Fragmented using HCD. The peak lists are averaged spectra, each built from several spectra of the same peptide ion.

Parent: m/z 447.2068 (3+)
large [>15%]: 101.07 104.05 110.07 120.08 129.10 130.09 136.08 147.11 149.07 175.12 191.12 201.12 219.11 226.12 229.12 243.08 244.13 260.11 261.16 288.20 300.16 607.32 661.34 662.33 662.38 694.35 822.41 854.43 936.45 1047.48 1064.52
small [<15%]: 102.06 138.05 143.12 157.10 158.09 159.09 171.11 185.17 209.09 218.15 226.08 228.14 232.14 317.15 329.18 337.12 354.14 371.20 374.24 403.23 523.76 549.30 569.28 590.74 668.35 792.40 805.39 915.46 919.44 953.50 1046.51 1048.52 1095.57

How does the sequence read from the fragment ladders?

The precursor sits at m/z 447.2068 with charge 3+, so the neutral mass is 1338.599 Da.

The y series goes from the C-terminus, and its starting value is water plus a proton (19.018):
y1 175.12: +156.10 = R
y2 288.20: +113.08 = L/I
y3 403.23: +115.03 = D
y5 607.32: +204.09 = a gap that could be F + G
y6 694.35: +87.03 = S
y7 822.41: +128.06 = Q
y8 936.45: +114.04 = N
y9 1064.52: +128.07 = Q
What remains between the final y ion and the whole peptide (MH+)? 275.09 = a gap that could be M(+15.99) + Q

That gives {275.09}QNQS{204.09}DLR; these steps do not settle the rest. Mass does not tell L from I, so L stands for either.

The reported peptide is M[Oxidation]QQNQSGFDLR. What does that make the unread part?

The gap of 275.09 is M[Oxidation]Q, calculated 275.094.
The gap of 204.09 is GF, calculated 204.090.
Peptide mass: 1338.599 Da (calculated).

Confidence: confident
Peak identities:
- Imm-Q, 101.07
- Imm-M, 104.05
- Imm-F, 120.08
- y1-NH3, 158.09
- y1, 175.12
- y2, 288.20
- y3, 403.23
- y5, 607.32
- y6, 694.35
- y7-NH3, 805.39
- y7, 822.41
- y8-NH3, 919.44
- y8, 936.45
- y9-H2O, 1046.51
- y9-NH3, 1047.48
- y9, 1064.52